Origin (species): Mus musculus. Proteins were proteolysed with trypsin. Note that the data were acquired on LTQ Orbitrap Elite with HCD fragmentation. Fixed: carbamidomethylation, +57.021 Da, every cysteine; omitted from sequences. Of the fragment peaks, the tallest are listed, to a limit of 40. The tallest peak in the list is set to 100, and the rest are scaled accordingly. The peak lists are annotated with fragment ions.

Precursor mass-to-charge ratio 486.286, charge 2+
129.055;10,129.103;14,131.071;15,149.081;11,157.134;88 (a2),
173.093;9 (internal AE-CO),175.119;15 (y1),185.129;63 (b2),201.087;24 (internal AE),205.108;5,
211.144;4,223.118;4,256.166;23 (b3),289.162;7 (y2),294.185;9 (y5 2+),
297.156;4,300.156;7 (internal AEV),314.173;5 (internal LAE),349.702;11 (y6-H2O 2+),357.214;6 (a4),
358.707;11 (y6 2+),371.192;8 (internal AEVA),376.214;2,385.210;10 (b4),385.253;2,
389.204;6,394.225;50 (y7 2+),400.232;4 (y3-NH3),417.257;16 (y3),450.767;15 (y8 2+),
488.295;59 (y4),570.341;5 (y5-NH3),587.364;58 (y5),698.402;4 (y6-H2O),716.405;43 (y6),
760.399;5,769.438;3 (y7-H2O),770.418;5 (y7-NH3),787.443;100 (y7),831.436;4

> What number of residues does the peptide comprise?
Residues: 9.

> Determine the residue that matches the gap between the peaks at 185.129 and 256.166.
The interval measures 71.037 and matches alanine (A), residue mass 71.037.

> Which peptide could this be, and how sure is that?
ALAEVAKNR
Confidence in the match: confident, 99%
Close rivals: n/a

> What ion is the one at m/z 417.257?
That's y3 at m/z 417.257, in other words the last 3 residues (KNR), charge 1+.

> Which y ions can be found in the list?
y1, y2, y3, y4, y5, y6, y7 and y8.